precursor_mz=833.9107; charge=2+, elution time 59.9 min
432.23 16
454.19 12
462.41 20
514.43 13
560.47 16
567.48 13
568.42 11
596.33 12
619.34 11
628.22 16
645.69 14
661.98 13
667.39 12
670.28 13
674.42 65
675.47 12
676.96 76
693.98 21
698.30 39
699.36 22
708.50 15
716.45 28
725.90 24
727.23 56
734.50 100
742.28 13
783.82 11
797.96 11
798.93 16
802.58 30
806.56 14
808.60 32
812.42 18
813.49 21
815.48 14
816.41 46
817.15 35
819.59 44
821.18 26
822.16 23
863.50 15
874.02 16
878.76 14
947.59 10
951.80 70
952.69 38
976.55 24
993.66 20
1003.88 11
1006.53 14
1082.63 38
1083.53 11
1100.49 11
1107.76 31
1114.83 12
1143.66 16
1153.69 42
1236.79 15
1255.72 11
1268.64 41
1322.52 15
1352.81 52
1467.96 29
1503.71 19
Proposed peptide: LTIADAMNYNQDAVK 0.99
Elemental formula: C71H115N19O25S | Calculated monoisotopic mass: 1665.8032 Da
Annotation: 432.23 [y4]; 514.43 [b5]; 560.47 [y5]; 567.48 [b6-H2O]; 674.42 [y6]; 675.47 [y6 M+1]; 716.45 [b7]; 727.23 [y13 2+]; 802.58 [a8]; 813.49 [b8-NH3]; 976.55 [b9-NH3]; 993.66 [b9]; 1082.63 [y9]; 1083.53 [y9 M+1]; 1107.76 [b10]; 1153.69 [y10]; 1268.64 [y11]; 1503.71 [b14-NH3]

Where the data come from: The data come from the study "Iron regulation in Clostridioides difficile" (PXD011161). The sample is from Clostridioides difficile 050-P50-2011. Experimental condition: material: cells (cytoplasmic proteome); genotype: wild type; treatment: high iron; dose: 15 µM iron; time: exponential growth phase; medium: Clostridium difficile minimal medium (CDMM). The proteins underwent trypsin digestion. Peptides were fragmented with CID and the spectra were recorded on LTQ Orbitrap Elite. Fragments were measured at unit resolution, so match them within 0.5 m/z.